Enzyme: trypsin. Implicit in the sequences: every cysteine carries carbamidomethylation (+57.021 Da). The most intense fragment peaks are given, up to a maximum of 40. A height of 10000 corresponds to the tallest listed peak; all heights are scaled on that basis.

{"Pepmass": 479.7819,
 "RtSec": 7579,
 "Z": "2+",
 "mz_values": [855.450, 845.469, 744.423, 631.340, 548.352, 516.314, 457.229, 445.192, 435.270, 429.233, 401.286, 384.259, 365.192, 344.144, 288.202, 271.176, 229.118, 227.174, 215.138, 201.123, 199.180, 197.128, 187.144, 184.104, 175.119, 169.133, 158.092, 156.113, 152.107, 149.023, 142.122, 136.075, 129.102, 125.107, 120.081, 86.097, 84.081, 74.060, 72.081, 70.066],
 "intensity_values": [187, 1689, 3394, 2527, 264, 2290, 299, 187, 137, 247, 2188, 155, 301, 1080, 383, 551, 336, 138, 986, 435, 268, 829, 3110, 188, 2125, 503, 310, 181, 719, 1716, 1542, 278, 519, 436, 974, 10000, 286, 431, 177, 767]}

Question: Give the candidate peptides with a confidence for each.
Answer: LTLDDLIR - 99%

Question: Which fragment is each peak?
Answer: 86.10 -> L/I immonium | 744.42 -> y6 | 187.14 -> a2 | 631.34 -> y5 | 516.31 -> y4 | 401.29 -> y3 | 175.12 -> y1 | 845.47 -> y7 | 344.14 -> internal-LDD | 215.14 -> b2 | 197.13 -> b2-H2O | 271.18 -> y2-NH3 | 201.12 -> internal-LD-CO | 74.06 -> T immonium | 288.20 -> y2 | 229.12 -> internal-LD | 158.09 -> y1-NH3 | 457.23 -> internal-LDDL | 199.18 -> internal-LI-CO | 445.19 -> internal-TLDD | 384.26 -> y3-NH3 | 227.17 -> internal-LI

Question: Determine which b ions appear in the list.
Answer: b2.

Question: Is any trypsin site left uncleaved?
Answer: No missed sites.

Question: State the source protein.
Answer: Putative calmodulin-3 (CaM-3) (G4VR86), residues 57 to 64.

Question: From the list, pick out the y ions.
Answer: y1, y2, y3, y4, y5, y6 and y7.